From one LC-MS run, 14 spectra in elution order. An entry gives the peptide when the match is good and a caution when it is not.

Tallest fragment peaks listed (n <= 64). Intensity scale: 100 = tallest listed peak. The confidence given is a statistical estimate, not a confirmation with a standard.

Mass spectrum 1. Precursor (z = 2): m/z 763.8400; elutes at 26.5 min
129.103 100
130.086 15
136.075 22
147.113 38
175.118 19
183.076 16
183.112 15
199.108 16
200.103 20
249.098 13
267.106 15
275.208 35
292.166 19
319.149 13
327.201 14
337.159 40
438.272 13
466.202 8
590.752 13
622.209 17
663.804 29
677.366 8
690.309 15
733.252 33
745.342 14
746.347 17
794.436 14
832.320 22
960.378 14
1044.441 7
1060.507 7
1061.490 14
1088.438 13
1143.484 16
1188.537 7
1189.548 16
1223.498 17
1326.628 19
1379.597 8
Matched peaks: 147.113: y1, 275.208: y2, 438.272: y3, 794.436: y6, 1061.490: y8, 200.103: b2, 337.159: b3, 466.202: b4, 733.252: b6, 832.320: b7, 129.103: y1-H2O, 130.086: y1-NH3, 677.366: y5-H2O, 1044.441: y8-NH3, 183.076: b2-NH3, 319.149: b3-H2O, 292.166: int. YK, 136.075: immonium Y
Best candidate: AQHEDQVEQYKK + an aluminium ion in place of three protons (+23.958 Da) (site open) [fairly high, 90%]
Neutral mass: 1525.665 Da

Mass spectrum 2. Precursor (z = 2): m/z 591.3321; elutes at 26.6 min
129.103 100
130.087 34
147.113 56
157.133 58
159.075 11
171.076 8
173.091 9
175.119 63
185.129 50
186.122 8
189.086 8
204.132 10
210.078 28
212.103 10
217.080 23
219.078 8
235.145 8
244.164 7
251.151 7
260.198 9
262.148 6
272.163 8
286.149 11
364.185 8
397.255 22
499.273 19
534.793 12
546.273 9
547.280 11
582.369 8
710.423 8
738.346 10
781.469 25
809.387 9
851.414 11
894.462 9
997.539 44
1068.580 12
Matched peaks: 147.113: y1, 260.198: y2, 397.255: y3, 582.369: y4, 710.423: y5, 781.469: y6, 997.539: y8, 499.273: y8(2+), 1068.580: y9, 534.793: y9(2+), 185.129: b2, 272.163: b3, 129.103: y1-H2O, 130.087: y1-NH3, 157.133: a2, 244.164: a3, 159.075: int. AS, 189.086: int. SE-CO, 217.080: int. SE, 251.151: int. HL
Best candidate: IASEAQK(cam)HLK [medium, 75%] / another sequence or form [very low, 25%]
Neutral mass: 1180.650 Da

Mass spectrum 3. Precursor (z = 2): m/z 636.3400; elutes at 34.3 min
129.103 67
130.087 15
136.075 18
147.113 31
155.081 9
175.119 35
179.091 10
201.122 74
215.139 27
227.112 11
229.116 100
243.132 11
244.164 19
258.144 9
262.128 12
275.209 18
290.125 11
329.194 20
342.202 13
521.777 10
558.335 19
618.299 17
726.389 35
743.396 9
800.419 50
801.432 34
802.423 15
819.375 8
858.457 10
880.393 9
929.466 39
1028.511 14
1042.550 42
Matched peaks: 147.113: y1, 275.209: y2, 558.335: y5, 743.396: y7, 800.419: y8, 929.466: y9, 1042.550: y10, 521.777: y10(2+), 229.116: b2, 342.202: b3, 129.103: y1-H2O, 130.087: y1-NH3, 726.389: y7-NH3, 201.122: a2, 155.081: int. GP, 215.139: int. EL-CO, 243.132: int. EL, 258.144: int. EK
Best candidate: VELEGGQGPEKK with an M+1 precursor [high, 99%]
Modified residues: none | Chemical formula: C54H91N15O20 | Explained intensity: 70% | Bond coverage: 7 of 11 | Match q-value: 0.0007 | Neutral mass: 1270.665 Da (M+1 peak)

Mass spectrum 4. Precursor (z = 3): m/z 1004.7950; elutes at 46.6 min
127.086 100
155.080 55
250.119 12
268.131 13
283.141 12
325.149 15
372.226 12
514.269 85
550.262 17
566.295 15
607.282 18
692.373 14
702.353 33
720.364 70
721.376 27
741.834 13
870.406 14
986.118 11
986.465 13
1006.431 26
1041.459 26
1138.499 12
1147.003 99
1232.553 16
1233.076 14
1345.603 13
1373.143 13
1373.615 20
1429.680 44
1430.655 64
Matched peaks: 514.269: y5, 870.406: y9, 1041.459: y11, 741.834: y15(2+), 1147.003: y24(2+), 1373.143: y29(2+), 1429.680: y30(2+), 155.080: b2, 268.131: b3, 325.149: b4, 550.262: b6, 607.282: b7, 720.364: b8, 986.465: b21(2+), 1138.499: y12-H2O, 250.119: b3-H2O, 702.353: b8-H2O, 127.086: a2, 692.373: a8, 283.141: int. GPQ, 566.295: int. P(ox)GPQGL
Best candidate: GPP(ox)GPQGLP(ox)GQPGTAGEP(ox)GRDGNPGSDGQPGR [very low, 20%] / GPP(ox)GPQGLPGQP(ox)GTAGEP(ox)GRDGNPGSDGQPGR [very low, 20%] / another sequence or form [low, 60%]
The doubt is over which residue is modified.
Neutral mass: 3011.363 Da

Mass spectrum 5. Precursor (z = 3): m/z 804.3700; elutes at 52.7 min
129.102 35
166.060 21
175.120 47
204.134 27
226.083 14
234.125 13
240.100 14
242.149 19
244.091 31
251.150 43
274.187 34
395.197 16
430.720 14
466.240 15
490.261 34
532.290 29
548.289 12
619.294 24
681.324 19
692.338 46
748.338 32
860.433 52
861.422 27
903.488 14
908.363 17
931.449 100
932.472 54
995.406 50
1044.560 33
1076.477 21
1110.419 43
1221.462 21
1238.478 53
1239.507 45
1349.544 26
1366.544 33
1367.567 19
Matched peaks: 175.120: y1, 274.187: y2, 490.261: y4, 619.294: y5, 748.338: y6, 908.363: y7, 995.406: y8, 1110.419: y9, 1238.478: y10, 1366.544: y11, 251.150: b2, 548.289: b5, 692.338: b7, 395.197: b8(2+), 860.433: b9, 430.720: b9(2+), 931.449: b10, 466.240: b10(2+), 1044.560: b11, 1221.462: y10-NH3, 1349.544: y11-NH3, 242.149: int. IQ, 244.091: int. QD
Best candidate: IHPEASGPAAIQQDSC(cam)EESEVR with an M+1 precursor [high, 99%]
Modified residues: carbamidomethylation on C16 | Chemical formula: C98H156N30O39S | Explained intensity: 69% | Bond coverage: 16 of 21 | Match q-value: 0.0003 | Neutral mass: 2410.088 Da (M+1 peak)

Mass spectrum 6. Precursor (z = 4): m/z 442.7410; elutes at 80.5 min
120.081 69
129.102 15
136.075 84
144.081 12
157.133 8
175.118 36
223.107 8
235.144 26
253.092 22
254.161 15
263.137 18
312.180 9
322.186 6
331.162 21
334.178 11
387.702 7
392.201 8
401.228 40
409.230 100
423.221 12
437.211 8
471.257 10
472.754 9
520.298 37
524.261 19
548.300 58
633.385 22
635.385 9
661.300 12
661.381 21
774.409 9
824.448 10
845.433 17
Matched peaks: 175.118: y1, 312.180: y2, 409.230: y3, 524.261: y4, 331.162: y5(2+), 774.409: y6, 387.702: y6(2+), 845.433: y7, 423.221: y7(2+), 472.754: y8(2+), 254.161: b2, 401.228: b3, 548.300: b4, 661.381: b5, 824.448: b6, 392.201: y3-NH3, 322.186: b5-H2O(2+), 520.298: a4, 633.385: a5, 235.144: int. YV-CO, 253.092: int. HD, 263.137: int. YV, 334.178: int. YVA, 437.211: int. ALHD, 120.081: immonium F, 136.075: immonium Y
Best candidate: RPFFLYVALHDPHR [high, 99%]
Modified residues: none | Chemical formula: C85H122N24O18 | Explained intensity: 90% | Bond coverage: 12 of 13 | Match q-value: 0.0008 | Neutral mass: 1766.935 Da | Termini: one end was not made by the enzyme

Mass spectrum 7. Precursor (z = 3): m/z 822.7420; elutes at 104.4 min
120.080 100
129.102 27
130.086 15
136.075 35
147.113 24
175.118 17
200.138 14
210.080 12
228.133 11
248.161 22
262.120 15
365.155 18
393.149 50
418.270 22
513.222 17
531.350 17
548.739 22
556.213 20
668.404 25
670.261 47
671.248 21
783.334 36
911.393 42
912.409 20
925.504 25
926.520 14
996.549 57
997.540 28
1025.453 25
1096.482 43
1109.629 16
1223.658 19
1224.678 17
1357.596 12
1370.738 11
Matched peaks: 147.113: y1, 248.161: y2, 418.270: y4, 531.350: y5, 668.404: y6, 925.504: y8, 996.549: y9, 1109.629: y10, 1223.658: y11, 1370.738: y12, 393.149: b4, 556.213: b5, 670.261: b6, 783.334: b7, 911.393: b8, 1025.453: b9, 513.222: b9(2+), 1096.482: b10, 548.739: b10(2+), 1357.596: b12, 129.102: y1-H2O, 130.086: y1-NH3, 365.155: a4, 200.138: int. NL-CO, 228.133: int. NL, 262.120: int. FN, 120.080: immonium F, 136.075: immonium Y
Best candidate: SN(-nh3)AHYNLQNAFNLAEQHLGLTK [medium, 70%] / another sequence or form [very low, 30%]
Neutral mass: 2465.204 Da

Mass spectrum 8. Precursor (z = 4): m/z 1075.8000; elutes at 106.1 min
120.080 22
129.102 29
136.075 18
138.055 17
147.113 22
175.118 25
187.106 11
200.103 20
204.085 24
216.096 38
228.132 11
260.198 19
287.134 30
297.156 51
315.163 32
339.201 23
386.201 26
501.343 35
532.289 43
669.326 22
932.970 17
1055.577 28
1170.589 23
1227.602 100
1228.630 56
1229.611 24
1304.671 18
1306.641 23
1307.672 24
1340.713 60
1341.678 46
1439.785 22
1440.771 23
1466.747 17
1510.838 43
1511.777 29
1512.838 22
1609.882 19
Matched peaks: 147.113: y1, 260.198: y2, 501.343: y4, 1055.577: y9, 1170.589: y10, 1227.602: y11, 1340.713: y12, 1439.785: y13, 1609.882: y15, 1304.671: y24(2+), 187.106: b2, 315.163: b3, 386.201: b4, 129.102: y1-H2O, 297.156: b3-H2O, 200.103: int. QA, 216.096: int. SQ, 287.134: int. SQA, 339.201: int. PLQ
Best candidate: VSQAGATDVQWHLQGLPLQSN(deam)EVTEVAVLGDGC(cam)THVLQLK with an M+1 precursor [low, 45%] / VSQAGATDVQWHLQGLPLQSNEVTEVAVLGDGC(cam)THVLQLK with an M+2 precursor [very low, 30%] / VSQAGATDVQWHLQGLPLQ(deam)SNEVTEVAVLGDGC(cam)THVLQLK with an M+1 precursor [very low, 10%] / another sequence or form [very low, 15%]
Either deamidation, or the instrument picked a heavier isotope.
Neutral mass: 4299.171 Da (M+1 peak)

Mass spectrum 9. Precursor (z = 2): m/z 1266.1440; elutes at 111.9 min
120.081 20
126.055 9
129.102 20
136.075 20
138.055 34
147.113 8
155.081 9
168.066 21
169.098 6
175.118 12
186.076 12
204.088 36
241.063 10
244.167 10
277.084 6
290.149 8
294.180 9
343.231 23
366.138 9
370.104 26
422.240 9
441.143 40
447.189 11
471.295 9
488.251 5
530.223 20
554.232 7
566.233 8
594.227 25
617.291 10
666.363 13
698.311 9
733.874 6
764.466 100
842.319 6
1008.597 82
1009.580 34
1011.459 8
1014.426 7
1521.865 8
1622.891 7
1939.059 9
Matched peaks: 147.113: y1, 343.231: y3, 471.295: y5, 764.466: y8, 1008.597: y10, 1521.865: y15, 1622.891: y16, 155.081: b2, 447.189: b4, 594.227: b5, 129.102: y1-H2O, 530.223: b5-CH4SO, 698.311: b7-CH4SO, 290.149: a3, 169.098: int. PA, 277.084: int. EM(ox), 294.180: int. PPV, 422.240: int. PPVGA, 488.251: int. PAFTA, 617.291: int. PAFTAE, 120.081: immonium F, 136.075: immonium Y
Best candidate: GPYEM(ox)PAFTAELTVPFPPVGAPVK [fairly high, 90%]
Modified residues: oxidation on M5 | Chemical formula: C120H179N25O33S | Explained intensity: 57% | Bond coverage: 10 of 23 | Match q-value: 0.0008 | Neutral mass: 2530.273 Da | Termini: one end was not made by the enzyme

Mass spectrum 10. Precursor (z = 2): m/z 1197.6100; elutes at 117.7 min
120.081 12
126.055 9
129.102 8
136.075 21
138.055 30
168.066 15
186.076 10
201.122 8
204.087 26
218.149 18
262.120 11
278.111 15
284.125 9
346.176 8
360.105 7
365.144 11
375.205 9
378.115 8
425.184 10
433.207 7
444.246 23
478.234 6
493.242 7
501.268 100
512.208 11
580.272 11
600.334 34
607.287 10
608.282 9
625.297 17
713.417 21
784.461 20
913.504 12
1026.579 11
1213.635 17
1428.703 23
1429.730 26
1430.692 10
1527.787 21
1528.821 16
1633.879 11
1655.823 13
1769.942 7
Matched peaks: 218.149: y2, 444.246: y4, 501.268: y5, 600.334: y6, 713.417: y7, 784.461: y8, 913.504: y9, 1026.579: y10, 1428.703: y13, 1527.787: y14, 1655.823: y15, 201.122: b2, 478.234: b4, 625.297: b5, 129.102: y1-H2O, 346.176: b3-H2O, 607.287: b5-H2O, 608.282: b5-NH3, 262.120: int. NF, 278.111: int. YN, 284.125: int. GPE, 365.144: int. SYN, 375.205: int. NFL, 425.184: int. YNF, 120.081: immonium F, 136.075: immonium Y
Best candidate: LSYNFLQVC(cam)NQLEALVGPEAK with an M+1 precursor [high, 99%]
Modified residues: carbamidomethylation on C9 | Chemical formula: C107H169N27O33S | Explained intensity: 67% | Bond coverage: 14 of 20 | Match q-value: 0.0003 | Neutral mass: 2393.205 Da (M+1 peak)

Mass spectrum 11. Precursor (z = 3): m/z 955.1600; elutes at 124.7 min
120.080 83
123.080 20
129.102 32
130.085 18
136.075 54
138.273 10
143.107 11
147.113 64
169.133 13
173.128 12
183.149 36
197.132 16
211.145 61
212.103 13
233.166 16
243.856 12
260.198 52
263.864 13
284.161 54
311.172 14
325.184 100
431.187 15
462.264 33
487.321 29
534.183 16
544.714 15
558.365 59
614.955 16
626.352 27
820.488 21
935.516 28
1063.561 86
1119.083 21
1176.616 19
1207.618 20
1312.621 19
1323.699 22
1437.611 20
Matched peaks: 147.113: y1, 260.198: y2, 487.321: y4, 558.365: y5, 820.488: y7, 935.516: y8, 1063.561: y9, 1119.083: y20(2+), 626.352: b6, 129.102: y1-H2O, 130.085: y1-NH3, 284.161: b3-H2O, 173.128: a2, 183.149: int. PL-CO, 211.145: int. PL, 325.184: int. PLN, 120.080: immonium F, 136.075: immonium Y
Best candidate: ISTPLNP(ox)GSPVSNQMFIQDYVANLLK with an M+1 precursor [low, 45%] / ISTPLNPGSPVSNQM(ox)FIQDYVANLLK with an M+1 precursor [very low, 35%] / another sequence or form [very low, 20%]
The doubt is over which residue is modified.
Neutral mass: 2862.458 Da (M+1 peak)

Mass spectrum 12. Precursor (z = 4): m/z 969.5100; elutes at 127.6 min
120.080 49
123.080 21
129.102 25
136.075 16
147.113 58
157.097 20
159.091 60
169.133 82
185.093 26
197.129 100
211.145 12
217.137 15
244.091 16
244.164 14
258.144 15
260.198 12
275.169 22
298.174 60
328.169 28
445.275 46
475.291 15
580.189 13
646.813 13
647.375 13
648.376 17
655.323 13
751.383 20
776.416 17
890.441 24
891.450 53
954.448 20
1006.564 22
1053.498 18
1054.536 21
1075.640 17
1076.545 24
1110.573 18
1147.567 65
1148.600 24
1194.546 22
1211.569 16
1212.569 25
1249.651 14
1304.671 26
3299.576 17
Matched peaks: 147.113: y1, 260.198: y2, 445.275: y4, 647.375: y6, 776.416: y7, 890.441: y8, 1076.545: y9, 1147.567: y10, 954.448: b8, 1053.498: b9, 1211.569: b11, 129.102: y1-H2O, 1194.546: b11-NH3, 258.144: int. VGT, 298.174: int. TPV, 328.169: int. PVM, 120.080: immonium F, 159.091: immonium W, 648.376: y6+i, 891.450: y8+i, 1212.569: b11+i
Best candidate: ELANHFQNVGTPVMIGGGVLAHTILGVAWNETTGQIK with an M+2 precursor [fairly high, 85%] / another sequence or form [very low, 15%]
Modified residues: none | Chemical formula: C173H274N48O51S | Explained intensity: 54% | Bond coverage: 11 of 36 | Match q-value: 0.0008 | Neutral mass: 3874.011 Da (M+2 peak)

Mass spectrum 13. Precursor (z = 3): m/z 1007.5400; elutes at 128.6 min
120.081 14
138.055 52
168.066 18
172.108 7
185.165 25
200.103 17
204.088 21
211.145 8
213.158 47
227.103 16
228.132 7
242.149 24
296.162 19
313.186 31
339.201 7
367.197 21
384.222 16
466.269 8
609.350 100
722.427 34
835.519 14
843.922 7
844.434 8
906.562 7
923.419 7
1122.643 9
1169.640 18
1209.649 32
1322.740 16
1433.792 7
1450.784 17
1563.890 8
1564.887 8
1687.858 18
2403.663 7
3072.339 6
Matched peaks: 609.350: y5, 722.427: y6, 835.519: y7, 906.562: y8, 1122.643: y10, 1209.649: y11, 1322.740: y12, 1450.784: y13, 1563.890: y14, 200.103: b2, 313.186: b3, 384.222: b4, 1433.792: y13-NH3, 296.162: b3-NH3, 367.197: b4-NH3, 466.269: b5-NH3, 172.108: a2, 185.165: int. VL-CO, 211.145: int. IP, 213.158: int. VL, 228.132: int. QV, 242.149: int. LQ, 1564.887: y14+i
Best candidate: QALAVMNC(cam)EVLQVLQLSDTAIIPISHR with an M+1 precursor [fairly high, 85%] / another sequence or form [very low, 15%]
Modified residues: carbamidomethylation on C8 | Chemical formula: C131H223N37O40S2 | Explained intensity: 71% | Bond coverage: 12 of 26 | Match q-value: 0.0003 | Neutral mass: 3019.598 Da (M+1 peak)

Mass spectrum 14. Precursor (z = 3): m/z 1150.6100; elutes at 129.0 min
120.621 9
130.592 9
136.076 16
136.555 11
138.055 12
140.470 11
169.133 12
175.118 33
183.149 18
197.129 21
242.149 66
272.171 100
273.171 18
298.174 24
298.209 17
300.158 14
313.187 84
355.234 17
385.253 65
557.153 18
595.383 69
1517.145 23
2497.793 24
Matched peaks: 175.118: y1, 272.171: y2, 385.253: y3, 595.383: y5, 242.149: b2, 313.187: b3, 169.133: int. PV-CO, 197.129: int. PV, 136.076: immonium Y
Best candidate: LQALIYPVLQALDFNTPSYQQSM(ox)NTPILPR with an M+2 precursor [low, 45%] / another sequence or form [low, 55%]
Neutral mass: 3448.808 Da (M+2 peak)

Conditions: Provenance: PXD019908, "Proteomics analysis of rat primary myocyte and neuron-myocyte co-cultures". This one is from Rattus norvegicus. Proteolytic enzyme: trypsin. Spectrometer: Q Exactive.